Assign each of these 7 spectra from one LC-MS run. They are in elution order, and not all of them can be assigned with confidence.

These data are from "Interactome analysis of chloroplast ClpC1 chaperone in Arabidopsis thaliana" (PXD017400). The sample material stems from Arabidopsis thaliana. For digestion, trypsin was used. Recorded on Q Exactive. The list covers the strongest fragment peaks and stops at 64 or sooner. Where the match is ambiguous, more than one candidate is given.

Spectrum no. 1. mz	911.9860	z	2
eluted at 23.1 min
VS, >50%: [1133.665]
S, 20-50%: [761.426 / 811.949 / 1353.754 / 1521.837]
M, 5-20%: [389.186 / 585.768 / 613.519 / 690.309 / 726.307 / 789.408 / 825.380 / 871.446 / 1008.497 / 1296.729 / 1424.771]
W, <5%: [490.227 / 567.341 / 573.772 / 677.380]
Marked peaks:
  1133.67 y9
  567.34 y9^2
  1296.73 y10 +Y
  1353.75 y11 +G
  677.38 y11^2
  1521.84 y13 +PA
  761.43 y13^2
  811.95 y14^2 +T
  690.31 b7
  789.41 b14^2
  389.19 PAGY internal
Likeliest peptide: AETPAGYPC(cam)IR(me)PIHVK
How sure: outside chance, 35%
Alternative assignments: none

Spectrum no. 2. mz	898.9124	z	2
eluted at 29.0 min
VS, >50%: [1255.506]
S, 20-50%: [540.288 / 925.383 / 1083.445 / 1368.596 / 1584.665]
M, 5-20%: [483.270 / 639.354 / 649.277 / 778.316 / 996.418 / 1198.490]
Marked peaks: none made
Likeliest peptide: unassigned

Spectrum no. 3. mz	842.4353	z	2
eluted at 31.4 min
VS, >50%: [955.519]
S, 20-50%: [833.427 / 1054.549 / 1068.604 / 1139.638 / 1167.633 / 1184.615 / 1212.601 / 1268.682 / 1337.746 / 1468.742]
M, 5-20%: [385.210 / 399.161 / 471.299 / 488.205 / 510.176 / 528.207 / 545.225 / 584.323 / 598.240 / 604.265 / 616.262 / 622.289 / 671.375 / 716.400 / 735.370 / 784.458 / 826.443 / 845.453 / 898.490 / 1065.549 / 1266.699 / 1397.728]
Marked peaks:
  671.38 y7
  784.46 y8 +L
  898.49 y9 +N
  955.52 y10 +G
  1068.60 y11 +I
  1139.64 y12 +A
  1268.68 y13 +E
  1397.73 y14 +E
  1468.74 y15 +A
  545.23 b5
  616.26 b6 +A
  598.24 b6-18
  833.43 precursor-18^2
Likeliest peptide: QSAEEAIGNLN(-nh3)GTVIGK
How sure: favoured, 65%
Alternative assignments: none

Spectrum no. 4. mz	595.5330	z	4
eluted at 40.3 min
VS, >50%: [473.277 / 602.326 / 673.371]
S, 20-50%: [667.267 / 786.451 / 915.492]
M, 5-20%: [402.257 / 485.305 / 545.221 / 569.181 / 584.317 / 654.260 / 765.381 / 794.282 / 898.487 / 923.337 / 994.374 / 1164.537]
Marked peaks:
  602.33 y5
  673.37 y6 +A
  786.45 y7 +I
  915.49 y8 +E
  569.18 b5
  923.34 b8 +PQE
  994.37 b9 +A
  584.32 y5-18
Likeliest peptide: NSDIDPQEAQQTLEIAEANLR with an aluminium ion in place of three protons (+23.958 Da) (unlocalised)
How sure: uncertain, 40%
Alternative assignments: none

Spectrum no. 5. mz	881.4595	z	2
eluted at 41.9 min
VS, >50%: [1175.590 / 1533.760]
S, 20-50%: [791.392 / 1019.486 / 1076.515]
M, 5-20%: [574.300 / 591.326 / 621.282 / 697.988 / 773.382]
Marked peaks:
  621.28 b5
  791.39 b7 +GL
  1019.49 b9 +ID
  1076.52 b10 +G
  1175.59 b11 +V
  1533.76 b14 +IMN
  773.38 b7-18
Likeliest peptide: EAKEYGLIDGVIMNPL
How sure: probable, 90%
Alternative assignments: none
Modified residues: none; Formula: C79H128N18O25S; Monoisotopic mass: 1760.9019 Da

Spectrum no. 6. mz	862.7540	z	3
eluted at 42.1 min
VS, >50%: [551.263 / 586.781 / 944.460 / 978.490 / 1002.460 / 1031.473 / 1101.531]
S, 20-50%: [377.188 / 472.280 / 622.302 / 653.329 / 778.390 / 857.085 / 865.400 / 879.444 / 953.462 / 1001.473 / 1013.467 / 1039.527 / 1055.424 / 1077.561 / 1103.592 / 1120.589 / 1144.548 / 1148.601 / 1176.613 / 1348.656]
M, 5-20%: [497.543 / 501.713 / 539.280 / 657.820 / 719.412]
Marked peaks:
  653.33 y5
  944.46 y7 +YQ
  1031.47 y8 +S
  1002.46 b8
  1101.53 b9 +V
  551.26 b9^2
  586.78 b10^2 +A
  622.30 b11^2 +A
  657.82 b12^2 +A
  778.39 b14^2 +QL
  1013.47 y8-18
  857.09 precursor-17^3
Likeliest peptide: LRYTDESLVAAAQLSYQYISDR and an aluminium ion in place of three protons (+23.958 Da), position not fixed by the fragments
How sure: uncertain, 40%
Alternative assignments: none

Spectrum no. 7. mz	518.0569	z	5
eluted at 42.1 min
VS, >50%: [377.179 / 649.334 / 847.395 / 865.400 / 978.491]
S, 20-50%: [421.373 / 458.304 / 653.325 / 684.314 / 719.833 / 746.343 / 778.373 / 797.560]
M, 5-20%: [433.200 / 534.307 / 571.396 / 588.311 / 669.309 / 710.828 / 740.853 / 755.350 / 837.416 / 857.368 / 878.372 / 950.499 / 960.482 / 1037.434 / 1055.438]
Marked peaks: none made
Likeliest peptide: no confident match